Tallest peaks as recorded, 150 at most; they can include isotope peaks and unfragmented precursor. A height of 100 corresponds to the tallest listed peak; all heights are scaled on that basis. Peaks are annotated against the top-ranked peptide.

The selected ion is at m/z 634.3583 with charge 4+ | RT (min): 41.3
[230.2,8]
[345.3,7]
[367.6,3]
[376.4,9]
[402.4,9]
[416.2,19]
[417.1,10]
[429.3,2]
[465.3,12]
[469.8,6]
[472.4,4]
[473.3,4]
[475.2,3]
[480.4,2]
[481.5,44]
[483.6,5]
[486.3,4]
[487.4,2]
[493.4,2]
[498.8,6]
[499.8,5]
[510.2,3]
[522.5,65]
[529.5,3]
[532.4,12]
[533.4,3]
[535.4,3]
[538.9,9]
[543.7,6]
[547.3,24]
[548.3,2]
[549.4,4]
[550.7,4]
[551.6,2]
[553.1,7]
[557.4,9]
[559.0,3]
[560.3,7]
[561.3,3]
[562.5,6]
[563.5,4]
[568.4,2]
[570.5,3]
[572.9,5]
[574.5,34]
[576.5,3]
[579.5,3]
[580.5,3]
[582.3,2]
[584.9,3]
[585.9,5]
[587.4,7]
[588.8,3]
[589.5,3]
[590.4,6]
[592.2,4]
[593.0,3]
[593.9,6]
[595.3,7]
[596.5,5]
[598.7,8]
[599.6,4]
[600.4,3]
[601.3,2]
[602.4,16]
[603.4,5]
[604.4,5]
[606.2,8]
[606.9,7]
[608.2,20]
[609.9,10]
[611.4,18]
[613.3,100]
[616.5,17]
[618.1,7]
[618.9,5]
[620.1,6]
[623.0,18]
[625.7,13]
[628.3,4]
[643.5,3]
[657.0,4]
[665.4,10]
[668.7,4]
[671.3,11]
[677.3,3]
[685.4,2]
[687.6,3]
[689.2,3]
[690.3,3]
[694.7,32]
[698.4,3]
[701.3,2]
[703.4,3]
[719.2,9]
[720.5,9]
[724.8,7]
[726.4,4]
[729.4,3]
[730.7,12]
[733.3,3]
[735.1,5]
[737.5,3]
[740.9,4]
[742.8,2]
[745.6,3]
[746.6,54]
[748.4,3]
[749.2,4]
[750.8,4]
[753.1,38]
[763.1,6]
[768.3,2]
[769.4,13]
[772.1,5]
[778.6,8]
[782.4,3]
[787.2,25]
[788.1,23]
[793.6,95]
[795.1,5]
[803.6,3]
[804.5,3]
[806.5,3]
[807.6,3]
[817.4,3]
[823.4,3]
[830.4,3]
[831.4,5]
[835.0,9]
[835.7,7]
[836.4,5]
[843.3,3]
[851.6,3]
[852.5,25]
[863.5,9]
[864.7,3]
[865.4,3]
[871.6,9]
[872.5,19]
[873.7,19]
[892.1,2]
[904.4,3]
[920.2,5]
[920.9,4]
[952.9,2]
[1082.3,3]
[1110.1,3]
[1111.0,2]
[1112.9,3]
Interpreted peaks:
m/z 376.4: y1
m/z 481.5: y4++
m/z 538.9: y5++
m/z 574.5: y6++
m/z 746.6: y9++
m/z 345.3: b1
m/z 522.5: b5++
m/z 694.7: b8++
m/z 720.5: b13+++
m/z 623.0: y7-H2O++
Assignment: [+229.1629]-DK[+229.1629]EPDTQDADEVK[+229.1629]K[+229.1629]
Confidence: high, 99%
Modifications: a TMT 6/10/11-plex tag on the N-terminus, a TMT 6/10/11-plex tag on K2, a TMT 6/10/11-plex tag on K13 and a TMT 6/10/11-plex tag on K14 | Elemental formula: C98[13C]16H188N22[15N]4O37 | Calculated mass: 2533.4047 Da | Precursor error: -0.2 ppm | Intensity explained: 21% | From protein: Kinesin heavy chain isoform 5A (KIF5A, Q12840) | Organism: Homo sapiens | Precursor neutral mass: 2533.404 Da | Stretches of unproven order: K2-D5, T6-D8, E11-K13

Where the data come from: The sample was sourced from Homo sapiens. Cleavage enzyme: trypsin. These are CID spectra acquired on Orbitrap Fusion. Fragment masses are of low resolution, good to about 0.5 m/z.